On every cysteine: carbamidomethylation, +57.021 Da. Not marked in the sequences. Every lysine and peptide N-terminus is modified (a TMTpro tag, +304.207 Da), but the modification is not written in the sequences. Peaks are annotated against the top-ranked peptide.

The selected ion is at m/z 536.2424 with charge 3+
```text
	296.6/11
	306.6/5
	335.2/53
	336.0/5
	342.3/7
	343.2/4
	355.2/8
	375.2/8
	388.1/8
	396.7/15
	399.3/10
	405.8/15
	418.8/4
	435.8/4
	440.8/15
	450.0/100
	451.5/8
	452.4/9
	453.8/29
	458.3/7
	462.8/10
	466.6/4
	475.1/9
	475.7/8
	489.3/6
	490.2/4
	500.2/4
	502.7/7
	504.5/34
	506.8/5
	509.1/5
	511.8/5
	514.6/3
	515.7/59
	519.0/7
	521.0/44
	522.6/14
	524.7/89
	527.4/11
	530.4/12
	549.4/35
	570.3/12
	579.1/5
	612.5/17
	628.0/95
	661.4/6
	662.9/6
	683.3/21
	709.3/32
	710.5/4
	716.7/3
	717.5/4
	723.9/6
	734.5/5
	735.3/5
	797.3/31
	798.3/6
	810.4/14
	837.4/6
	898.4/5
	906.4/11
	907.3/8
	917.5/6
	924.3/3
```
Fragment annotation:
b_5^2 or y_3	450.0
b_8-H2O^2	628.0
y_2	335.2
b_6-H2O^2	521.0
y_4	549.4
y_5	709.3
b_4	797.3
y_7-H2O^2	453.8
b_3	683.3
b_2	612.5
y_6-H2O^2	396.7
b_5-H2O^2	440.8
y_6^2	405.8
y_6	810.4
b_7-H2O^2	570.3
y_7-H2O	906.4
y_7^2	462.8
b_4^2	399.3
b_1	452.4
y_5^2	355.2
y_7-H2O 13C	907.3
b_4 13C	798.3
b_5	898.4
y_5 13C	710.5
y_7	924.3
Candidates:
  FCANTCVDCR, probability 99%
PTMs: only the fixed ones
Chemical formula: C58[13C]7H104N18[15N]2O21S3
Monoisotopic mass: 1605.7023 Da
Precursor error: +1.9 ppm
Matched intensity: 60%

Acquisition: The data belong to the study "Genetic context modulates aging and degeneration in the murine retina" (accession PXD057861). The origin of the sample is Mus musculus. Sample details: material: retina; mixed conditions: nine mouse strains at 4, 12 and 18 months, both sexes, plus pooled carrier channel. Peptides were produced with trypsin as the protease. Data were collected with CID fragmentation on Orbitrap Eclipse. The fragment scans are low resolution (about ±0.5 m/z).